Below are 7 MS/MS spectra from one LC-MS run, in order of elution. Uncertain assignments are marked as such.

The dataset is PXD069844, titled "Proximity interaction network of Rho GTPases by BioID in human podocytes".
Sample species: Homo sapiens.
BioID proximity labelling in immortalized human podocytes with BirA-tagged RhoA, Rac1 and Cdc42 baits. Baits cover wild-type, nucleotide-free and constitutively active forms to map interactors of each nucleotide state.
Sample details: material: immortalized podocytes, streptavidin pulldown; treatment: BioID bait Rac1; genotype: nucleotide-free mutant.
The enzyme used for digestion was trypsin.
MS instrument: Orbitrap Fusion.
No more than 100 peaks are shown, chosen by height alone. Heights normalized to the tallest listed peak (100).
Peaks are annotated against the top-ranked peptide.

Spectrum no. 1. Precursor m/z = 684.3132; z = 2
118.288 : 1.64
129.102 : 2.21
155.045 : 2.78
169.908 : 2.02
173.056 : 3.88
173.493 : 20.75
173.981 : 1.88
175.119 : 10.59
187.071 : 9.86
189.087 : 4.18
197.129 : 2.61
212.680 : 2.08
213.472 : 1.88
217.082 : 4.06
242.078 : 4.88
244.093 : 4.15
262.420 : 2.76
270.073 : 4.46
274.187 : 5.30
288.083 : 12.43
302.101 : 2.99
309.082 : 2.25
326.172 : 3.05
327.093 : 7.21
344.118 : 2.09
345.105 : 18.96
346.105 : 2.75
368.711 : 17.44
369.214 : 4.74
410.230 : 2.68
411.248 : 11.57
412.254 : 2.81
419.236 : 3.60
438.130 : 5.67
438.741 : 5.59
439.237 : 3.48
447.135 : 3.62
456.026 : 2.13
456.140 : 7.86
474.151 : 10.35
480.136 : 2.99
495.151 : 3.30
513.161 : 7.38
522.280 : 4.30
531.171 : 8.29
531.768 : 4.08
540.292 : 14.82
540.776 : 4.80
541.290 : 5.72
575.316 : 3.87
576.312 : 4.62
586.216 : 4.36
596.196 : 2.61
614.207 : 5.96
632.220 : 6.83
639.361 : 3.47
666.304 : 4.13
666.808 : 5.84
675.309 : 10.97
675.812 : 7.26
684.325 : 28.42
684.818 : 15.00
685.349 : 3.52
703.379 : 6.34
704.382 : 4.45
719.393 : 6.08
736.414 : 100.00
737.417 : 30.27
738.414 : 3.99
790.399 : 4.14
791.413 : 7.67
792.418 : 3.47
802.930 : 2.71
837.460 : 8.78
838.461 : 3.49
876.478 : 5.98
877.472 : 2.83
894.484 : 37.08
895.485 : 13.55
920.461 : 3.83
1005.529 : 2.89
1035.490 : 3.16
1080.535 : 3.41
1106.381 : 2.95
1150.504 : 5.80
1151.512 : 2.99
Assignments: y(1) +R (175.119); y(2) +V (274.187); y(3) +H (411.248); y(4) +E (540.292); y(5) +V (639.361); y(6) +P (736.414); y(6)++ (368.711); y(7) +T (837.460); y(7)++ (419.236); y(8) +G (894.484); y(10) +GE (1080.535); y(10)++ (540.776); b(2) +[+27.9949]-SG (173.056); b(3) +D (288.083); b(4) +G (345.105); b(5) +E (474.151); b(6) +G (531.171); b(7) +T (632.220); y(4)-H2O (522.280); y(6)-NH3 (719.393); y(7)-H2O++ (410.230); y(8)-H2O (876.478); y(8)-H2O++ (438.741); y(8)-NH3++ (439.237); y(9)-H2O (1005.529); y(10)-H2O++ (531.768); b(2)-H2O (155.045); b(3)-H2O (270.073); b(4)-H2O (327.093); b(5)-H2O (456.140); b(6)-H2O (513.161); b(7)-H2O (614.207); parent-H2O++ (675.309); int(GE) (187.071); int(PV) (197.129); int(GEG) (244.093); int(DGE) (302.101); int(PVE) (326.172); b(4) isotope (346.105); y(6)++ isotope (369.214); y(3) isotope (412.254); parent-H2O++ isotope (675.812); y(6) isotope (737.417); y(6) 2nd isotope (738.414); y(7) isotope (838.461); y(8) isotope (895.485)
Candidate sequences:
1. [+27.9949]-SGDGEGTPVEHVR [0.85]
Share of listed intensity explained: 70%
From protein: Cytoplasmic FMR1-interacting protein 1 (CYFIP1, Q7L576)
Measured neutral mass: 1366.612 Da
Order taken from the database: S1-G2

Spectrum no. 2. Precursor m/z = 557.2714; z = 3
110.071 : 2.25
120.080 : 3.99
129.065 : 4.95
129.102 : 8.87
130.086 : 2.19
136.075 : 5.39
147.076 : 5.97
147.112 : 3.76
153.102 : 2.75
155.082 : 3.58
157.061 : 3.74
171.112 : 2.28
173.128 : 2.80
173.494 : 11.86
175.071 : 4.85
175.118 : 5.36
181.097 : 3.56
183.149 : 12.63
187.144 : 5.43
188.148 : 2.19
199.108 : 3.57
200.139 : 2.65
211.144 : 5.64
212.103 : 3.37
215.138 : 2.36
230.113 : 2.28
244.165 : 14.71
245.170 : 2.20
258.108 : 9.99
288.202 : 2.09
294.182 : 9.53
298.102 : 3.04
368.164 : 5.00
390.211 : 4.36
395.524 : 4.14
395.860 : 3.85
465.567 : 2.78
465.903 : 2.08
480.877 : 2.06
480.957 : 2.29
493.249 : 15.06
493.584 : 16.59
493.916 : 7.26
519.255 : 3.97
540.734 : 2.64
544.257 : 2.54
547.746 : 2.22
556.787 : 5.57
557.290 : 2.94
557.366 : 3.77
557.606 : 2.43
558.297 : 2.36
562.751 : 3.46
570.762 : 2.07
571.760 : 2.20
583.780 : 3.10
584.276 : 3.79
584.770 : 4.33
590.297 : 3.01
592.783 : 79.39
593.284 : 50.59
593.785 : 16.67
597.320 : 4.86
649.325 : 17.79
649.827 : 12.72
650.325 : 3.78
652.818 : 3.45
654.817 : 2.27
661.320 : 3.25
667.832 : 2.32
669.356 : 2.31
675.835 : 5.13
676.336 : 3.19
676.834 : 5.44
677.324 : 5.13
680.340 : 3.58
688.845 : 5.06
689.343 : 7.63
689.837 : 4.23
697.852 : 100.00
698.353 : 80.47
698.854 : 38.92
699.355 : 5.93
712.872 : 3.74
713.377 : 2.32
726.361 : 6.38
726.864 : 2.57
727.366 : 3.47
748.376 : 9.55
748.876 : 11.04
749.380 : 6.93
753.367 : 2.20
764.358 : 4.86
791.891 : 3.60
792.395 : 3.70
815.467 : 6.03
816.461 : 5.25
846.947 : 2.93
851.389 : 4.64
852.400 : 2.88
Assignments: no assignments
Candidate sequences: none found
Measured neutral mass: 1668.792 Da

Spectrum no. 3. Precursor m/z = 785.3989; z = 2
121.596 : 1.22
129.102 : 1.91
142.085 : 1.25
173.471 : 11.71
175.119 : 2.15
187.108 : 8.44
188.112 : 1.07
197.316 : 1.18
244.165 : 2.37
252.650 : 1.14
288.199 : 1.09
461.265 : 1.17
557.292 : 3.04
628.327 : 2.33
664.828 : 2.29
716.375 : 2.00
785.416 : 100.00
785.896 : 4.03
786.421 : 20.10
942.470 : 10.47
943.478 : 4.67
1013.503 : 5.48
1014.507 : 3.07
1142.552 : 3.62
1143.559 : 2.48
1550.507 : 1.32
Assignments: y(2) +PK (244.165); y(6) (716.375); y(8) +PE (942.470); y(9) +A (1013.503); y(10) +E (1142.552); y(11)++ +K[+58.0055] (664.828); b(5) (557.292); b(6) +A (628.327); y(1)-H2O (129.102); y(8) isotope (943.478); y(9) isotope (1014.507); y(10) isotope (1143.559)
Candidate sequences:
1. AGLK[+58.0055]EAPEGWQTPK [0.40]
Measured neutral mass: 1568.783 Da

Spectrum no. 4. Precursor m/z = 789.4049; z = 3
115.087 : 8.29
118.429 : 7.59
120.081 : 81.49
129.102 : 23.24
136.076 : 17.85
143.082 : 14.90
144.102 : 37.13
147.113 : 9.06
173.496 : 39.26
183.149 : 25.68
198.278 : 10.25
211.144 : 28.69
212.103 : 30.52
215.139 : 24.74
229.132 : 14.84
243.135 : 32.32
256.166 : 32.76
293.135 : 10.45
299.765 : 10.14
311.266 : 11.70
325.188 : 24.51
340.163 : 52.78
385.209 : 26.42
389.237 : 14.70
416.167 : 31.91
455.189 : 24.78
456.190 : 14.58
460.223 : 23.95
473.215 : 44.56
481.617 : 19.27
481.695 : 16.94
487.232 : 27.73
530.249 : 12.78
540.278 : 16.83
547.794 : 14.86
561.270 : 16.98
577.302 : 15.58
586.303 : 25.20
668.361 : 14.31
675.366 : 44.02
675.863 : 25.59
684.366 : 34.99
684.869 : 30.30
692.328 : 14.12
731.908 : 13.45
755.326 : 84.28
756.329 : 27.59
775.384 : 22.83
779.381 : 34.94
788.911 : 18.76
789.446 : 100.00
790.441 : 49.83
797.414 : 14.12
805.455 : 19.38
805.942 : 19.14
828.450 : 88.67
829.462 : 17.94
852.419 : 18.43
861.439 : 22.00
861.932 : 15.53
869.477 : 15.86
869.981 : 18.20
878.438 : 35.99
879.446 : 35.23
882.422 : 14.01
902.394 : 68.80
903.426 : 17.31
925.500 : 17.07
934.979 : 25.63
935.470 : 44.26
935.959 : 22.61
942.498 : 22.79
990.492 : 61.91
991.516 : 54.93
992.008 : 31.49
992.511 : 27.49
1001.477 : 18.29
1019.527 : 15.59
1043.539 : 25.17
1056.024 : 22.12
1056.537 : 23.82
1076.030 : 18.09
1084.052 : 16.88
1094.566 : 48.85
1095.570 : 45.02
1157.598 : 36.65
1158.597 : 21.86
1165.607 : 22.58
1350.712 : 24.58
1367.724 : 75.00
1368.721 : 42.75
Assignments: y(1) +K (147.113); y(8) (1094.566); y(8)++ (547.794); y(9) +A (1165.607); y(11)++ +GL (668.361); y(14)++ +EQE (861.439); y(15)++ +F (934.979); y(16)++ +L (991.516); y(17)++ +E (1056.024); b(2) +AA (143.082); b(3) +L (256.166); b(4) +E (385.209); y(1)-H2O (129.102); y(3)-H2O (460.223); y(14)-H2O++ (852.419); a(2) (115.087); imm F (120.081); imm Y (136.076); y(8) isotope (1095.570)
Candidate sequences:
1. AALELFEQEGLAPYLSRW[+15.9949]EK [0.40]
Measured neutral mass: 2365.193 Da

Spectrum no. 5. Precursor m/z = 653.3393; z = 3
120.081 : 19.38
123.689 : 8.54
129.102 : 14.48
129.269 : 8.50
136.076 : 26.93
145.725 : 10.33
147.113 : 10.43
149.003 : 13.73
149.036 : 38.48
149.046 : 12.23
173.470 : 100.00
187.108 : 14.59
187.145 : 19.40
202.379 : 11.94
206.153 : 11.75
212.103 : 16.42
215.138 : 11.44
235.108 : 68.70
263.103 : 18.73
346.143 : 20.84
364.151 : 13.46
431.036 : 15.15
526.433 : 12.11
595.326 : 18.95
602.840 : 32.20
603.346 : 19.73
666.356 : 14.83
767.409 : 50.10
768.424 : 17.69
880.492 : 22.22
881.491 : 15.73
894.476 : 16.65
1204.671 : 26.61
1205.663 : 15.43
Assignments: y(4) (595.326); y(5) +A (666.356); y(6) +T (767.409); y(7) +L (880.492); y(10) +PNL (1204.671); y(10)++ (602.840); b(2) +DF (263.103); b(3) +T (364.151); b(3)-H2O (346.143); a(2) (235.108); int(TI-CO) (187.145); int(NP) (212.103); int(TI) (215.138); imm F (120.081); imm Y (136.076); y(10)++ isotope (603.346); y(7) isotope (881.491)
Candidate sequences:
1. DFTIYNPNLLTASK[+58.0055]FR [0.35]
Measured neutral mass: 1956.996 Da

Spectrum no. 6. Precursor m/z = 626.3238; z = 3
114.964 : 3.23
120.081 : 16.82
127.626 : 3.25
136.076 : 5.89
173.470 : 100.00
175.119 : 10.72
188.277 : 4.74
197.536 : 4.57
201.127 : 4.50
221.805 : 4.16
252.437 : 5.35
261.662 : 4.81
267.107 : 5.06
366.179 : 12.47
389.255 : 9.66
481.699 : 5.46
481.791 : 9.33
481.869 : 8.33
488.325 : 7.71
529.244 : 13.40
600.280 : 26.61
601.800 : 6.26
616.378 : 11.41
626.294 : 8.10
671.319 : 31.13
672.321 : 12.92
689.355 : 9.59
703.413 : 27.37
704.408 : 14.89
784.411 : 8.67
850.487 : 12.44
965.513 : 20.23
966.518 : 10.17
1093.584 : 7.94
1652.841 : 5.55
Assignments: y(1) +R (175.119); y(3) +TL (389.255); y(4) +V (488.325); y(5) +Q (616.378); y(6) +S (703.413); y(7) +F (850.487); y(8) +D (965.513); y(9) +Q (1093.584); b(2) +[+27.9949]-HT (267.107); b(3) +V (366.179); b(4) +Y (529.244); b(5) +A (600.280); b(6) +A (671.319); b(7) +L (784.411); int(TV) (201.127); imm F (120.081); imm Y (136.076); b(6) isotope (672.321); y(8) isotope (966.518)
Candidate sequences:
1. [+27.9949]-HTVYAALQDFSQVTLR [0.85]
Share of listed intensity explained: 56%
From protein: Cytoplasmic FMR1-interacting protein 1 (CYFIP1, Q7L576)
Measured neutral mass: 1875.950 Da
Order taken from the database: H1-T2, T14-L15

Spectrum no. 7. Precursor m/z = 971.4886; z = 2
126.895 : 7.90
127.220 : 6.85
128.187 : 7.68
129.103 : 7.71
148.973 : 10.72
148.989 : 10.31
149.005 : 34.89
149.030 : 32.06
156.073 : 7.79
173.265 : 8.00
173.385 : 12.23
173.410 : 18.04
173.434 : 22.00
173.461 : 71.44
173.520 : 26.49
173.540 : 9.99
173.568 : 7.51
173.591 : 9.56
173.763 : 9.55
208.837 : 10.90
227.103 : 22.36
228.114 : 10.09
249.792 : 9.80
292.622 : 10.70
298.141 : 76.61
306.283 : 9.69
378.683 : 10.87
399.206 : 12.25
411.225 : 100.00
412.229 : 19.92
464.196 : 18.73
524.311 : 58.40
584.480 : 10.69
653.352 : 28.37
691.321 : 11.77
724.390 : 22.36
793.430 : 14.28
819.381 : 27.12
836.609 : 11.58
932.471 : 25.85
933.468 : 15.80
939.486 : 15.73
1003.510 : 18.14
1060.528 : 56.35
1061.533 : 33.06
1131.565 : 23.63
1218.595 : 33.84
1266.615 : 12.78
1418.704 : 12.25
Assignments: y(4) (464.196); y(6) +NL (691.321); y(7) +Q (819.381); y(8) +I (932.471); y(9) +A (1003.510); y(10) +G (1060.528); y(11) +A (1131.565); y(12) +S (1218.595); b(2) +[+27.9949]-TP (227.103); b(3) +A (298.141); b(4) +I (411.225); b(5) +L (524.311); b(6) +E (653.352); b(7) +A (724.390); b(10) +SAG (939.486); b(4) isotope (412.229); y(8) isotope (933.468); y(10) isotope (1061.533)
Candidate sequences:
1. [+27.9949]-TPAILEASAGAIQNLC[+58.0055]AGR [0.90]
Share of listed intensity explained: 57%
From protein: Catenin delta-1 (CTNND1, O60716)
Measured neutral mass: 1940.963 Da
Order taken from the database: T1-P2, N14-L15, C16-R19